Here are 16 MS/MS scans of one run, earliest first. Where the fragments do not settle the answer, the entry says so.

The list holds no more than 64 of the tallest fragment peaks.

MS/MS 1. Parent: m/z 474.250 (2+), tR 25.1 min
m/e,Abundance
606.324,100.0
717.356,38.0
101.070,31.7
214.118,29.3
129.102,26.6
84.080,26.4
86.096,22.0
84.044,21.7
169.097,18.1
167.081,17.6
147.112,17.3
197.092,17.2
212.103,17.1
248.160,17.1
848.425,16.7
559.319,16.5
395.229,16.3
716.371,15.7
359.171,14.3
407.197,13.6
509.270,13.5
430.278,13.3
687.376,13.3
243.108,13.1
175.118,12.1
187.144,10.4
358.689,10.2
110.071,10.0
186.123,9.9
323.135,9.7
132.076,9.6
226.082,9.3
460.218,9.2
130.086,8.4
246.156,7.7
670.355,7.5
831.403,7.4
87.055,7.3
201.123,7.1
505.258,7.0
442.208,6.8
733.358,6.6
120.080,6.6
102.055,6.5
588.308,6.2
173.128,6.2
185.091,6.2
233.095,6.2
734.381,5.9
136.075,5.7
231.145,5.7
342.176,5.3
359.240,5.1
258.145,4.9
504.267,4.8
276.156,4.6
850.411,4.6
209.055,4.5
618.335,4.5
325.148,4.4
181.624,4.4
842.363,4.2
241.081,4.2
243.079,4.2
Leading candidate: VNQPNFTK (secure, 99%)
PTMs: none
Calculated monoisotopic mass: 946.4872 Da
Fragment annotation:
  84.044 imm Q-NH3
  84.080 imm K-NH3
  87.055 imm N
  101.070 imm Q
  120.080 imm F
  129.102 y1-H2O
  130.086 y1-NH3
  147.112 y1
  186.123 a2
  197.092 b2-NH3
  212.103 int PN
  214.118 b2
  243.108 int NQ
  248.160 y2
  325.148 b3-NH3
  342.176 b3
  358.689 y6-H2O++
  359.171 int PNF
  395.229 y3
  460.218 int PNFT
  509.270 y4
  588.308 y5-H2O
  606.324 y5
  716.371 y6-H2O
  717.356 y6-NH3
  734.381 y6
  831.403 y7-NH3
  848.425 y7

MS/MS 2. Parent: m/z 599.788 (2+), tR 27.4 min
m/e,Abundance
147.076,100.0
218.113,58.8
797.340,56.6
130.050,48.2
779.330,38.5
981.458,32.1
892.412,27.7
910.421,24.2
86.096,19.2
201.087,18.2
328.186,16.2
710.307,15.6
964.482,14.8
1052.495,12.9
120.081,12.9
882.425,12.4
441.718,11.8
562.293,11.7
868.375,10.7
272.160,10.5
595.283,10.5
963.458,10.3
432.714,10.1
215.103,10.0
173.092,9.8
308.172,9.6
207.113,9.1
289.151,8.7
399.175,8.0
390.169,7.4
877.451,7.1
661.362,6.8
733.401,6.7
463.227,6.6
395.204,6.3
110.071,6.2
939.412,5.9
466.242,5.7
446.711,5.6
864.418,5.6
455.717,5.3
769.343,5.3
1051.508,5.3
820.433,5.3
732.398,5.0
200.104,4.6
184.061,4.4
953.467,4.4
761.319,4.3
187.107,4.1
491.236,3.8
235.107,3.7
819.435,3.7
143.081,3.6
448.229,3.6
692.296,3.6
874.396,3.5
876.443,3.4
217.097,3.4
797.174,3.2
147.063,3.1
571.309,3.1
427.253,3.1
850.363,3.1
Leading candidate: LGHSAEDSIAAQ (secure, 99%)
PTMs: none
Calculated monoisotopic mass: 1197.5626 Da
Fragment annotation:
  86.096 imm L/I
  110.071 imm H
  130.050 y1-NH3
  143.081 int AA
  147.076 y1
  200.104 y2-H2O
  201.087 y2-NH3
  218.113 y2
  272.160 int SIA
  289.151 y3
  308.172 b3
  390.169 b8-H2O++
  395.204 b4
  399.175 b8++
  446.711 b9-H2O++
  448.229 b5-H2O
  455.717 b9++
  466.242 b5
  491.236 b10++
  595.283 b6
  692.296 b7-H2O
  710.307 b7
  769.343 a8
  779.330 b8-H2O
  797.340 b8
  882.425 a9
  892.412 b9-H2O
  910.421 b9
  953.467 a10
  963.458 b10-H2O
  981.458 b10
  1052.495 b11

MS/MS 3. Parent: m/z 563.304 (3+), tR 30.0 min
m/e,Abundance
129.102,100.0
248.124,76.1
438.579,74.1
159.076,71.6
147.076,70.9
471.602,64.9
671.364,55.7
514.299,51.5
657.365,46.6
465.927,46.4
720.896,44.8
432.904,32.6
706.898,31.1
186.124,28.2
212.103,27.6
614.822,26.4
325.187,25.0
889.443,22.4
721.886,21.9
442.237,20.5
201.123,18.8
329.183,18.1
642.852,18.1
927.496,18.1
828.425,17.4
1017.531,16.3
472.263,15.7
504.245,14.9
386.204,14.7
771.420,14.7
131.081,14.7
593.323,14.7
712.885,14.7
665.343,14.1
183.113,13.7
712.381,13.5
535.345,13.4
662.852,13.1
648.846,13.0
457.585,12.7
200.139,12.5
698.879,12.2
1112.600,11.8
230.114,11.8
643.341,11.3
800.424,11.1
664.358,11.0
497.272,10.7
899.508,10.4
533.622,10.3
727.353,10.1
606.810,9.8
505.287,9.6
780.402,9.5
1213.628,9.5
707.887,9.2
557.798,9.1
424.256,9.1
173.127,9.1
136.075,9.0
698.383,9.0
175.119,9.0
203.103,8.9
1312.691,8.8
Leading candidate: KAEGKPYDKPNIVTGA (secure, 99%)
PTMs: none
Calculated monoisotopic mass: 1686.8941 Da
Fragment annotation:
  136.075 imm Y
  147.076 y2
  183.113 b2-NH3
  200.139 b2
  230.114 y3-H2O
  248.124 y3
  325.187 int PNI
  329.183 b3
  386.204 b4
  424.256 int PNIV
  497.272 b5-NH3
  504.245 int KPYD
  514.299 b5
  557.798 b10++
  614.822 b11++
  642.852 y12-H2O++
  643.341 y12-NH3++
  662.852 b12-NH3++
  671.364 y7
  712.381 b13-NH3++
  712.885 b13-NH3++ 13C
  720.896 b13++
  771.420 b14++
  780.402 y15++
  889.443 b8
  1017.531 b9

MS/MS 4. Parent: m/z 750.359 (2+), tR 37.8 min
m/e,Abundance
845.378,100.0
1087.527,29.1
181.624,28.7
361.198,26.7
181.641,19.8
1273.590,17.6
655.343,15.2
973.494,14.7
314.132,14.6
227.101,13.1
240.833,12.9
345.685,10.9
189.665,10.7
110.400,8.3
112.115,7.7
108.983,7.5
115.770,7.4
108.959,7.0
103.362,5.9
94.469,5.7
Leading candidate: PESVNKPEEEWR (probable, 85%)
PTMs: none
Calculated monoisotopic mass: 1498.7052 Da
Fragment annotation:
  227.101 b2
  314.132 b3
  361.198 y2
  655.343 b6
  845.378 y6
  1087.527 y8

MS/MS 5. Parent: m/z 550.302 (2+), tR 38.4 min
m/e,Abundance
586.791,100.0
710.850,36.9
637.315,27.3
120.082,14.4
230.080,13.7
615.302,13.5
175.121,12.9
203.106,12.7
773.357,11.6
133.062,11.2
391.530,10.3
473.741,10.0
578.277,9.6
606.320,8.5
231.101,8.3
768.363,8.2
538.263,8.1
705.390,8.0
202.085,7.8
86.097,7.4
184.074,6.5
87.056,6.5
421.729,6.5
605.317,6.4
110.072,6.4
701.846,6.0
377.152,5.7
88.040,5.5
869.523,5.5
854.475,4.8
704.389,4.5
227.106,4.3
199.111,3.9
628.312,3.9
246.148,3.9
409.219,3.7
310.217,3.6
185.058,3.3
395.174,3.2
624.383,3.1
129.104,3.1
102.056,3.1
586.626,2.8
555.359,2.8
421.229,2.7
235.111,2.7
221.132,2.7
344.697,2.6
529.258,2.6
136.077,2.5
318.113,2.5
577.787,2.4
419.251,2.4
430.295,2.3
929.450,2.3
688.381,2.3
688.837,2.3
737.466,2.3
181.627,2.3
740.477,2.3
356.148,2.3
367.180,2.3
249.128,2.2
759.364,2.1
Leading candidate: TEEGKPLVLN (uncertain, 60%)
Fragment annotation:
  86.097 imm L/I
  87.056 imm N
  102.056 imm E
  133.062 y1
  203.106 a2
  231.101 b2
  246.148 y2
  555.359 y5
  740.477 y7
  854.475 b8
  869.523 y8

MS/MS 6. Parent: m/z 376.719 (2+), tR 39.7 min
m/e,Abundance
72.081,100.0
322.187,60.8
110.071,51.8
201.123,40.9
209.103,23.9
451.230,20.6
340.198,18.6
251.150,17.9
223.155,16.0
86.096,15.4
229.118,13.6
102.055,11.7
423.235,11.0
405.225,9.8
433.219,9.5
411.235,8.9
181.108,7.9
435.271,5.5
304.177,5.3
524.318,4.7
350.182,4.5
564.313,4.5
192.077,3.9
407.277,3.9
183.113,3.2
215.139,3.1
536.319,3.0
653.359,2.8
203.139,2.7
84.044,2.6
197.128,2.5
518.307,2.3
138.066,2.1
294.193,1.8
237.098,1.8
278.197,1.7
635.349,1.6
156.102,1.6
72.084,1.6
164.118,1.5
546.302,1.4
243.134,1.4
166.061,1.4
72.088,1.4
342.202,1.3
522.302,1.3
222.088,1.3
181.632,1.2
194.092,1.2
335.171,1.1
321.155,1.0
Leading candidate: VEIAHIA (favoured, 80%)
Fragment annotation:
  72.081 imm V
  84.044 imm E-H2O
  86.096 imm L/I
  102.055 imm E
  110.071 imm H
  181.108 int AH-CO
  201.123 a2
  203.139 y2
  209.103 int AH
  215.139 int EI-CO
  223.155 int HI-CO
  229.118 b2
  243.134 int EI
  251.150 int HI
  322.187 y3-H2O
  340.198 y3
  342.202 b3
  411.235 y4
  435.271 int IAHI
  451.230 int EIAH
  524.318 y5
  635.349 y6-H2O
  653.359 y6

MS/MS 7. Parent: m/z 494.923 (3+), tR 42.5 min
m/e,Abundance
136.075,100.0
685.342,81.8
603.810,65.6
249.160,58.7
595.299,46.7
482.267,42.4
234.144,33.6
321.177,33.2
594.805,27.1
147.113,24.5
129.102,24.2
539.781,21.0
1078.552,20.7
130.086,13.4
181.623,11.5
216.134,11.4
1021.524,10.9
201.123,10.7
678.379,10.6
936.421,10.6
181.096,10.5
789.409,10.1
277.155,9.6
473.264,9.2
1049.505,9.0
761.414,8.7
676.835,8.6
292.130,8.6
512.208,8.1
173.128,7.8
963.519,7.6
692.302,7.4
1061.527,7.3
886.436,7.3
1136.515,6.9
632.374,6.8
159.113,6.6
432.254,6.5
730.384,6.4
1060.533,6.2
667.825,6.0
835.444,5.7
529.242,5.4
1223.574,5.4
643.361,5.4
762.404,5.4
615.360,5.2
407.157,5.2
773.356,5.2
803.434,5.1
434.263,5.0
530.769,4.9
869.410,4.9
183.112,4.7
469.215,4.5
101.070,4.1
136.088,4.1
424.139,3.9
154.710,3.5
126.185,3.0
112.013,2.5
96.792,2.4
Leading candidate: IYQDERPFISSK (secure, 99%)
PTMs: none
Calculated monoisotopic mass: 1481.7514 Da
Fragment annotation:
  101.070 imm Q
  129.102 y1-H2O
  130.086 y1-NH3
  136.075 imm Y
  147.113 y1
  173.128 int IS-CO
  183.112 int IS-H2O
  201.123 int IS
  216.134 y2-H2O
  234.144 y2
  249.160 a2
  277.155 b2
  292.130 int YQ
  321.177 y3
  407.157 int YQD
  434.263 y4
  473.264 y8-H2O++
  482.267 y8++
  539.781 y9++
  594.805 y10-H2O++
  595.299 y10-NH3++
  603.810 y10++
  676.835 y11-NH3++
  678.379 y6
  685.342 y11++
  963.519 y8
  1049.505 b8
  1060.533 y9-H2O
  1061.527 y9-NH3
  1078.552 y9

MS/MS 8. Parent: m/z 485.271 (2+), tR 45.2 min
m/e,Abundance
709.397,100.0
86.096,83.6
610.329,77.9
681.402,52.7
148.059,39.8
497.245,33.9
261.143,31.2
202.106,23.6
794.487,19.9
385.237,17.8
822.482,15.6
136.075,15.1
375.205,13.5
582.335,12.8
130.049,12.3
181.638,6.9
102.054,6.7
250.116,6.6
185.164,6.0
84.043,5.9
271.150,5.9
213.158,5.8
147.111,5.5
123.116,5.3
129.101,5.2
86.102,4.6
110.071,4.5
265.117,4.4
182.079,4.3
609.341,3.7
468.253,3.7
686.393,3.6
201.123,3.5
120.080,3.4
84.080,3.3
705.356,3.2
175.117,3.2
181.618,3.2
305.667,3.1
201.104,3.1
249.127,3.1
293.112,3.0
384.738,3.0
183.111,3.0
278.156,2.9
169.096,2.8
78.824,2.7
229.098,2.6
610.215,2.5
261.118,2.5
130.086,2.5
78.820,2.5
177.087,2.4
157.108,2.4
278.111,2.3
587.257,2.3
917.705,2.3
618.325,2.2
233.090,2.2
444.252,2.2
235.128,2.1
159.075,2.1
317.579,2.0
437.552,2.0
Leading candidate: RNPEIVLE (probable, 95%)
PTMs: none
Calculated monoisotopic mass: 968.5291 Da
Fragment annotation:
  84.043 imm E-H2O
  86.096 imm L/I
  102.054 imm E
  130.049 y1-H2O
  148.059 y1
  185.164 int IV-CO
  213.158 int IV
  249.127 b4++
  261.143 y2
  271.150 b2
  305.667 b5++
  497.245 b4
  582.335 a5
  610.329 b5
  681.402 a6
  709.397 b6
  794.487 a7
  822.482 b7

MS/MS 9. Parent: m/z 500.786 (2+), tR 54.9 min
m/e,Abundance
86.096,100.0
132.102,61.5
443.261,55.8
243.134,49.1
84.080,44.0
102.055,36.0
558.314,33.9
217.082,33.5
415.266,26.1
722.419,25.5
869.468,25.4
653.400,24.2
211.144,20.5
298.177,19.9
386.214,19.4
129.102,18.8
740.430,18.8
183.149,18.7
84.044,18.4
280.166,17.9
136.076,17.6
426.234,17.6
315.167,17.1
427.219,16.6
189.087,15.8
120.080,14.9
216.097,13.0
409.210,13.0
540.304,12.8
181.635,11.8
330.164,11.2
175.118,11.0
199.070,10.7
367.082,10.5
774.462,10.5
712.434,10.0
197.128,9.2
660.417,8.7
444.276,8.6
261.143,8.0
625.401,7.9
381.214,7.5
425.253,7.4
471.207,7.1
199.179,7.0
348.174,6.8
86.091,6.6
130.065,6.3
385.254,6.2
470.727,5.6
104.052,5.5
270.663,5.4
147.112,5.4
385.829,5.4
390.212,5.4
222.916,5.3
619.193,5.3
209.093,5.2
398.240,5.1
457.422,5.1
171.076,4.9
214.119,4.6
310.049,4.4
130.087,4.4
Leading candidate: KTNVPLSEL (secure, 98%)
PTMs: none
Calculated monoisotopic mass: 999.5601 Da
Fragment annotation:
  84.044 imm E-H2O
  84.080 imm K-NH3
  86.096 imm L/I
  102.055 imm E
  132.102 y1
  183.149 int PL-CO
  189.087 int SE-CO
  197.128 int VP
  199.070 int SE-H2O
  211.144 int PL
  214.119 int NV
  216.097 int TN
  217.082 int SE
  243.134 y2-H2O
  261.143 y2
  270.663 b5++
  280.166 int PLS-H2O
  298.177 int PLS
  315.167 int TNV
  330.164 y3-H2O
  348.174 y3
  415.266 a4
  425.253 b4-H2O
  426.234 b4-NH3
  427.219 int PLSE
  443.261 b4
  540.304 b5
  558.314 y5
  625.401 a6
  653.400 b6
  712.434 a7
  722.419 b7-H2O
  740.430 b7
  869.468 b8

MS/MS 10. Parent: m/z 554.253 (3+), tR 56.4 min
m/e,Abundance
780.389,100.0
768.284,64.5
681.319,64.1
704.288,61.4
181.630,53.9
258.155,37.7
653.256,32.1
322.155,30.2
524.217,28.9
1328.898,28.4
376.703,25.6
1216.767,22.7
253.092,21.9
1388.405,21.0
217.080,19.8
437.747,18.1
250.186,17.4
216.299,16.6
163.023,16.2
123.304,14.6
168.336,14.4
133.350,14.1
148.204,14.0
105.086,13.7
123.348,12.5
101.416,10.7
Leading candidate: SLIHDDVLDESDM(+15.99)R (probable, 90%)
PTMs: oxidation on M13
Calculated monoisotopic mass: 1659.7410 Da
Fragment annotation:
  217.080 int ES
  253.092 int HD
  258.155 y2-CH4SO
  322.155 y2
  524.217 y4
  653.256 y5
  681.319 b6
  704.288 y6-CH4SO
  768.284 y6
  780.389 b7

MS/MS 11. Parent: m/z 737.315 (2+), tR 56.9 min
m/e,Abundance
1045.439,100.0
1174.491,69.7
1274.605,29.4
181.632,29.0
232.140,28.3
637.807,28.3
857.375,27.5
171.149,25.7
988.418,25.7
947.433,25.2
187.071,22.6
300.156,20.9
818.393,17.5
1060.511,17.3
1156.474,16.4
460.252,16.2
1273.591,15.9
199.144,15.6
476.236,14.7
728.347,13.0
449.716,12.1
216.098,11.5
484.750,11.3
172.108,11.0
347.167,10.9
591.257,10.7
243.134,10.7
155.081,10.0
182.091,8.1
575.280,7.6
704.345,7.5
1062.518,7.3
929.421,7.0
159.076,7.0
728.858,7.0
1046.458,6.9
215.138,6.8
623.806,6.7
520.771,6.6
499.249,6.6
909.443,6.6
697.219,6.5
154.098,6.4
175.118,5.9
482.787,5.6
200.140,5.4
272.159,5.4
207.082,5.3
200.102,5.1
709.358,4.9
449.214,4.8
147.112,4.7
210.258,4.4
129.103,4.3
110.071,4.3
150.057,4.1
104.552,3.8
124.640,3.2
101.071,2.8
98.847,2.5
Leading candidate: DAIEGMN(-17.03)GQDLDGR (uncertain, 55%); DAIEGMNGQ(-17.03)DLDGR (outside chance, 20%)
Fragment annotation (best match):
  101.071 imm Q
  159.076 a2
  175.118 y1
  187.071 b2
  215.138 int IE-CO
  232.140 y2
  243.134 int IE
  272.159 a3
  300.156 b3
  347.167 y3
  460.252 y4
  575.280 y5
  857.375 y8
  988.418 y9
  1045.439 y10
  1156.474 y11-H2O

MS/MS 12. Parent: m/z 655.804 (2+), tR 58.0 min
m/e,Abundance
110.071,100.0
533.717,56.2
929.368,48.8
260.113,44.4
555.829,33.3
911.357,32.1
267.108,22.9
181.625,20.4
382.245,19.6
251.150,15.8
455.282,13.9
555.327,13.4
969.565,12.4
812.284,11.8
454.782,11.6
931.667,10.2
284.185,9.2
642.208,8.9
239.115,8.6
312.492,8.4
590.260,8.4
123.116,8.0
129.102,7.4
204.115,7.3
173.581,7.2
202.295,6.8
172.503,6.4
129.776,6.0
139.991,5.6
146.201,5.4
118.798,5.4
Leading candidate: HEEMDSTVHLL (secure, 99%)
PTMs: none
Calculated monoisotopic mass: 1309.5973 Da
Fragment annotation:
  110.071 imm H
  239.115 a2
  251.150 int HL
  267.108 b2
  382.245 y3
  533.717 b9++
  590.260 b10++
  812.284 b7-H2O
  911.357 b8-H2O
  929.368 b8

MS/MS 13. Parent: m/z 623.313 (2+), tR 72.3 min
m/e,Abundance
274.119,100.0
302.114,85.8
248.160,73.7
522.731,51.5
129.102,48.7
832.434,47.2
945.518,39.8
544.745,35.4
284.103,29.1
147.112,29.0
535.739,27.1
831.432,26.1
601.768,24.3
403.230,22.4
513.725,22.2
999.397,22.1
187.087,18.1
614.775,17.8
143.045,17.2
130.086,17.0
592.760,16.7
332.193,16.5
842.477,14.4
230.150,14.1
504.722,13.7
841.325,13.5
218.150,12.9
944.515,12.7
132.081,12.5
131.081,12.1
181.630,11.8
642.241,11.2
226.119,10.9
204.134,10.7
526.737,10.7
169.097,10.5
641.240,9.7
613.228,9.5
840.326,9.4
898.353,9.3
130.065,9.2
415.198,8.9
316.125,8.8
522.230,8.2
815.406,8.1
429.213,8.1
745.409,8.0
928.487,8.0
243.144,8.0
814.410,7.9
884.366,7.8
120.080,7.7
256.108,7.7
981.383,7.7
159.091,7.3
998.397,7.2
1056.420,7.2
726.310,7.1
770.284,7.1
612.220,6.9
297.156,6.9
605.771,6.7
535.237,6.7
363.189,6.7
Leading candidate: DWLSNNIANKA (secure, 99%)
PTMs: none
Calculated monoisotopic mass: 1244.6149 Da
Fragment annotation:
  159.091 imm W
  218.150 y2
  274.119 a2
  284.103 b2-H2O
  302.114 b2
  316.125 int SNN
  332.193 y3
  403.230 y4
  415.198 b3
  429.213 int LSNN
  814.410 y8-NH3
  815.406 y8-NH3 13C
  831.432 y8
  944.515 y9

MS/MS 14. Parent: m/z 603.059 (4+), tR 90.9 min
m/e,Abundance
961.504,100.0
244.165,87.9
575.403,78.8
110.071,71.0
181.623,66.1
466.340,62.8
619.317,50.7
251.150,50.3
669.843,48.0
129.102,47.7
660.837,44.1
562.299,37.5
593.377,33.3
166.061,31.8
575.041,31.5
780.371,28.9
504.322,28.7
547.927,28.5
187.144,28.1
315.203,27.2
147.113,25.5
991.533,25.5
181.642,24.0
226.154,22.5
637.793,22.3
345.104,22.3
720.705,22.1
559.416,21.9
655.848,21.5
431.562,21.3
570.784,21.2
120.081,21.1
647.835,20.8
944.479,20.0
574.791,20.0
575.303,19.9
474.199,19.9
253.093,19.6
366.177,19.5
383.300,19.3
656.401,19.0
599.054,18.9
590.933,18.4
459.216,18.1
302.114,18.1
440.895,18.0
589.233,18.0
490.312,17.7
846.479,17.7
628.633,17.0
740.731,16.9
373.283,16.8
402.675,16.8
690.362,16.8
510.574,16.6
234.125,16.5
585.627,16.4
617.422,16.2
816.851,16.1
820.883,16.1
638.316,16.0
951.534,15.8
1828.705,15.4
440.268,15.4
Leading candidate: IHDWIDHLEDTHQIELVAPK (secure, 99%)
PTMs: none
Calculated monoisotopic mass: 2408.2125 Da
Fragment annotation:
  110.071 imm H
  129.102 y1-H2O
  147.113 y1
  226.154 y2-H2O
  244.165 y2
  251.150 b2
  315.203 y3
  366.177 b3
  440.268 y8-H2O++
  459.216 b7++
  574.791 y19++++
  575.041 y19++++ 13C
  637.793 b10++
  656.401 y6
  690.362 y12++
  780.371 b6
  820.883 b13++

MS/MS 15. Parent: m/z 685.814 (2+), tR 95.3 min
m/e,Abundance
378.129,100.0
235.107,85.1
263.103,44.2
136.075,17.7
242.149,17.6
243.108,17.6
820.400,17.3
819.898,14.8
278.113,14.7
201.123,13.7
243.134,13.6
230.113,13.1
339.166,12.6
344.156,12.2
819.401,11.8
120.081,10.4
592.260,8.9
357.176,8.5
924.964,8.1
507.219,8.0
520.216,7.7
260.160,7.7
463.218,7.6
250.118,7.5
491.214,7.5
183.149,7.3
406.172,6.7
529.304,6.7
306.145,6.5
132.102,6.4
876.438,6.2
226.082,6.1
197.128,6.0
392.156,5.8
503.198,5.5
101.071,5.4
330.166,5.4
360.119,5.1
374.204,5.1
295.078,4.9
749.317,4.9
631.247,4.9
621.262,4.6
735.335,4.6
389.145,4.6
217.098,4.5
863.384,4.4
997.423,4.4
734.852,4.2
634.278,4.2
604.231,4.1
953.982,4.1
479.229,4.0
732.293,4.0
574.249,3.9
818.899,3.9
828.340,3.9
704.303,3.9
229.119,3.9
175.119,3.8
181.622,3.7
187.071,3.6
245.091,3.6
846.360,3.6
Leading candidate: DFDITQNYNQL (secure, 99%)
PTMs: none
Calculated monoisotopic mass: 1369.6150 Da
Fragment annotation:
  101.071 imm Q
  120.081 imm F
  132.102 y1
  136.075 imm Y
  201.123 int DI-CO
  229.119 int DI
  230.113 int TQ
  235.107 a2
  242.149 y2-H2O
  243.108 int QN
  243.134 y2-NH3
  245.091 b2-H2O
  250.118 int NY-CO
  260.160 y2
  263.103 b2
  278.113 int NY
  330.166 int DIT
  344.156 int TQN
  357.176 y3-NH3
  360.119 b3-H2O
  374.204 y3
  378.129 b3
  392.156 int NYN
  406.172 int QNY
  463.218 a4
  491.214 b4
  507.219 int TQNY
  520.216 int QNYN
  574.249 b5-H2O
  592.260 b5
  634.278 y5-NH3
  863.384 y7-NH3
  997.423 b8

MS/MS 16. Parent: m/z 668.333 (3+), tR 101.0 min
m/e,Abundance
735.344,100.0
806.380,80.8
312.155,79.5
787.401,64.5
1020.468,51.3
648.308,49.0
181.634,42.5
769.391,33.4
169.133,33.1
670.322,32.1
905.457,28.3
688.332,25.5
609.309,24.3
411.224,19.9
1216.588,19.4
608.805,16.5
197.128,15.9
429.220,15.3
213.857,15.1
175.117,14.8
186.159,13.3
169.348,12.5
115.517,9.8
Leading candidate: TGPTSMLVPVDVASGETWR (probable, 90%)
PTMs: none
Calculated monoisotopic mass: 2001.9830 Da
Fragment annotation:
  169.133 int VP-CO
  175.117 y1
  197.128 int VP
  312.155 int PVD
  411.224 int VPVD
  608.805 y11++
  609.309 y11++ 13C
  648.308 y5
  670.322 b7-H2O
  688.332 b7
  735.344 y6
  769.391 b8-H2O
  787.401 b8
  806.380 y7
  905.457 y8
  1020.468 y9
  1216.588 y11

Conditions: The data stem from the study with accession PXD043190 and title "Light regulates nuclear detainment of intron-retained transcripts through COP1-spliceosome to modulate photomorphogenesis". The sample analysed here came from Arabidopsis thaliana. Immunoprecipitation of tagged DCS proteins, on-bead Lys-C/trypsin digestion, StageTip cleanup; Easy-nLC 1200 with a 35 cm C18 column, 75 min gradient; Orbitrap Eclipse DDA with HCD fragmentation and ion-trap MS2. Recorded for this sample: genotype: DCS2 overexpression (YFP tag); treatment: immunoprecipitation bait DCS2 (YFP tag). Protease: trypsin. Peptides were fragmented with HCD.